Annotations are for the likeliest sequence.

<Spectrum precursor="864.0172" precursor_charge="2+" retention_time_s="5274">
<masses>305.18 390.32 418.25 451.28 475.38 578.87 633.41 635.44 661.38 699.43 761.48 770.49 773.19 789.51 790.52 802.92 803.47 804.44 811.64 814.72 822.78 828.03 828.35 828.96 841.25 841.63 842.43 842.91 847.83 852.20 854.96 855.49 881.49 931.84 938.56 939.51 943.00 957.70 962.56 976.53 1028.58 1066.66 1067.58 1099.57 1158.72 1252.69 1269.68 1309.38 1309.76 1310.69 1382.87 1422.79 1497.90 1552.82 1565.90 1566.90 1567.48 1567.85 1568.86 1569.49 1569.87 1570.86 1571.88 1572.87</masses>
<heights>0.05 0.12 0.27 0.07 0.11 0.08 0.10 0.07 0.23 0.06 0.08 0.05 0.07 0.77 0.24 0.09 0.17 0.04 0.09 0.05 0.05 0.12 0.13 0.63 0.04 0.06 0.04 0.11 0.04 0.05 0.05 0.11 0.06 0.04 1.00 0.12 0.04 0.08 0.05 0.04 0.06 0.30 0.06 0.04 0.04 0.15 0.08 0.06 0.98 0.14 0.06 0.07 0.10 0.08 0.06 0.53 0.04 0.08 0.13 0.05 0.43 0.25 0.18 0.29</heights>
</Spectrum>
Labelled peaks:
699.43 → y7
770.49 → y8
841.63 → y9
938.56 → y10
1066.66 → y11
1252.69 → y12
1309.76 → y13
418.25 → b1
475.38 → b2
661.38 → b3
789.51 → b4
957.70 → b6
1028.58 → b7
1099.57 → b8
1269.68 → b10
1382.87 → b11
1552.82 → b13
390.32 → a1
633.41 → a3
761.48 → a4
854.96 → precursor-H2O^2
790.52 → b4 isotope
1067.58 → y11 isotope
1310.69 → y13 isotope
Candidates: {"[TMTpro]-LGWQPAAAGLIAVR": "99%"}
Calculated monoisotopic mass: 1726.0215 Da
Error: -0.9 ppm
Explained intensity: 52%
Cleavages seen: 11 of 13
Source protein: Siderophore biosynthesis L-2,4-diaminobutyrate decarboxylase (KY5_1977c, A0A291Q678)
Residues whose order the peaks leave open: G9-L10, A12-V13

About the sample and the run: Source organism: Streptomyces formicae. Conditions of this sample: material: whole-cell biomass; medium: SFM agar; time: 5 days growth. Digestion was done with trypsin. Recorded with CID fragmentation (instrument: Orbitrap Eclipse). Fragment tolerance: 0.5 m/z.